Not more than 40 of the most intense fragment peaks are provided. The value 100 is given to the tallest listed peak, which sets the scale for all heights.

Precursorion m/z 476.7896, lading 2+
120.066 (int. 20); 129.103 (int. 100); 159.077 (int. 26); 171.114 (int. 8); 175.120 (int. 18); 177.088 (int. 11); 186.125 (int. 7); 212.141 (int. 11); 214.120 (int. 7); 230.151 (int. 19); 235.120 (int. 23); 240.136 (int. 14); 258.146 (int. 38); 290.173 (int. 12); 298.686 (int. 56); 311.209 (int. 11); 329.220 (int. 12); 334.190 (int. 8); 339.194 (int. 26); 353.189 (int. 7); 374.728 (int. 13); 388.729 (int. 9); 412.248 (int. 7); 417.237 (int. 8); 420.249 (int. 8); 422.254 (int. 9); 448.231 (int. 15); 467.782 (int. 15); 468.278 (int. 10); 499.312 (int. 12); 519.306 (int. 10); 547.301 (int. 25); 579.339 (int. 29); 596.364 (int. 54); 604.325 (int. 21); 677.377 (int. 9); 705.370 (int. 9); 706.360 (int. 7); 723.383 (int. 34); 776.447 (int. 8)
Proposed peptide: LGSVPPARR [confident]
Modifications: none
Share of listed intensity explained: 40%
Backbone bonds with an ion: 6 of 8
Neutral mass: 951.565 Da
Interpreted peaks: y1 175.120; y4 499.312; y5 596.364; y5++ 298.686; y8++ 420.249; b2 171.114; b3 258.146; y5-NH3 579.339; y5-NH3++ 290.173; b3-H2O 240.136; a3 230.151; prec-H2O++ 467.782; prec-NH3++ 468.278; int. PPAR 422.254

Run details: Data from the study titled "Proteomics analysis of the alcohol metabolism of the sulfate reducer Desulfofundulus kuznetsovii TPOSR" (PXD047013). Source species: Desulfofundulus sp. TPOSR. Recorded for this sample: strain: TPOSR (DSM 110707); genome: GCF_011393055.1; material: cells; treatment: lactate (20 mM) as electron donor; time: mid-exponential phase. The proteins were cleaved with trypsin. Which instrument and fragmentation? Orbitrap Exploris 480 and HCD.